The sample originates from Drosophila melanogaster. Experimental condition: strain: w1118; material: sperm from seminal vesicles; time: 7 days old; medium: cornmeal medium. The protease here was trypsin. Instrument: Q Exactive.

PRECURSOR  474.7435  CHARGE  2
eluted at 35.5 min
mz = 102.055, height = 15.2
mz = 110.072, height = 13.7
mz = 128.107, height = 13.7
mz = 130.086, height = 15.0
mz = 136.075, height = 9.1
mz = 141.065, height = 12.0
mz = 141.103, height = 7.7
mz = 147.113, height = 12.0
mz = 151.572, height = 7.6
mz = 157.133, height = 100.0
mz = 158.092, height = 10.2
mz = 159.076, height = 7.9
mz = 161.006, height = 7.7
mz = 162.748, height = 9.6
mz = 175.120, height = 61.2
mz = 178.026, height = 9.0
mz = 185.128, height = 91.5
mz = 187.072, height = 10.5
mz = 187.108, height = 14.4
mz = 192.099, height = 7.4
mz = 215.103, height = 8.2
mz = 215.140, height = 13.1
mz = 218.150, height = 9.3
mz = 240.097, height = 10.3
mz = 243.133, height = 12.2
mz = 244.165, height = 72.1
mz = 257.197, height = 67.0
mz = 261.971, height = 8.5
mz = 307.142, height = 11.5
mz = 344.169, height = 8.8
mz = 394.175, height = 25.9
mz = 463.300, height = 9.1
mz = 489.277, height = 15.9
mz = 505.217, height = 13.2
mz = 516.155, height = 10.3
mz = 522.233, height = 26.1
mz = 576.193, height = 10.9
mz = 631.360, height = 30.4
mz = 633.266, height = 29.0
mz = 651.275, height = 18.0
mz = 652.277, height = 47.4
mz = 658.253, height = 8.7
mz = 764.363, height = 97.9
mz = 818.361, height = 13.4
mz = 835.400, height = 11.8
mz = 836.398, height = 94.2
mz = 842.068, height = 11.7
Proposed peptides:
* LALEQSC(+57.02)K: 0.99
Mass error: -2.3 ppm; Share of listed intensity explained: 44%; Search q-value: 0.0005; Observed mass: 947.472 Da
Explained peaks: y1 +K (147.113), y2 +C(+57.02) (307.142), y3 +S (394.175), y4 +Q (522.233), y5 +E (651.275), y6 +L (764.363), y7 +A (835.400), b2 +LA (185.128), y1-NH3 (130.086), y5-H2O (633.266), y7-NH3 (818.361), a2 (157.133), internal-LE-CO (215.140), internal-LE (243.133), immonium E (102.055)